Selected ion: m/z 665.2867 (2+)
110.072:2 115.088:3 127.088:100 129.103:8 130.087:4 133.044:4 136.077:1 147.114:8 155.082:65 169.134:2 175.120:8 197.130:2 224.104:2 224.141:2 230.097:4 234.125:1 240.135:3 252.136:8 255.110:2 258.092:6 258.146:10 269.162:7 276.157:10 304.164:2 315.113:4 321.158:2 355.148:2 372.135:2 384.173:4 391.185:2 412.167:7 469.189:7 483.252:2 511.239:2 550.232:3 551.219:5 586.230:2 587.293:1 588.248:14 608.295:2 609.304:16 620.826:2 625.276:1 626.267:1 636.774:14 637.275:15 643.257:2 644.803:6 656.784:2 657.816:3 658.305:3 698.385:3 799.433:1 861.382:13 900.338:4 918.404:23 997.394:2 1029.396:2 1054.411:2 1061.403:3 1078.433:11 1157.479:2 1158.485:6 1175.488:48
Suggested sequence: GPPC[+57.0215]GPVNC[+57.0215]N[+0.9840]EK
Probability: 0.98
Modified residues: carbamidomethylation on C4, carbamidomethylation on C9 and deamidation on N10; Precursor error: +7.5 ppm; Taxon: Homo sapiens; Neutral mass: 1328.559 Da; Order taken from the database: P6-N8
Fragment matches:
| m/z | ion |
|---|---|
| 147.11 | y1 +K |
| 276.16 | y2 +E |
| 391.19 | y3 +N[+0.9840] |
| 551.22 | y4 +C[+57.0215] |
| 861.38 | y7 +PVN |
| 918.40 | y8 +G |
| 1078.43 | y9 +C[+57.0215] |
| 1175.49 | y10 +P |
| 588.25 | y10^2 |
| 636.77 | y11^2 +P |
| 155.08 | b2 +GP |
| 252.14 | b3 +P |
| 412.17 | b4 +C[+57.0215] |
| 469.19 | b5 +G |
| 1054.41 | b10 |
| 129.10 | y1-18 |
| 130.09 | y1-17 |
| 258.15 | y2-18 |
| 1061.40 | y9-17 |
| 1157.48 | y10-18 |
| 234.13 | b3-18 |
| 127.09 | a2 |
| 224.14 | a3 |
| 384.17 | a4 |
| 169.13 | int PV-28 |
| 197.13 | int PV |
| 230.10 | int PC[+57.0215]-28 |
| 258.09 | int PC[+57.0215] |
| 315.11 | int PC[+57.0215]G |
| 355.15 | int PPC[+57.0215] |
| 511.24 | int PC[+57.0215]GPV |
| 586.23 | int PVNC[+57.0215]N[+0.9840] |
| 625.28 | int PC[+57.0215]GPVN |
| 133.04 | imm(C(cam)) |
| 637.28 | y11^2 13C |

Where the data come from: Taxon: Homo sapiens. The digest was prepared with trypsin. MS2 fragmentation method: HCD.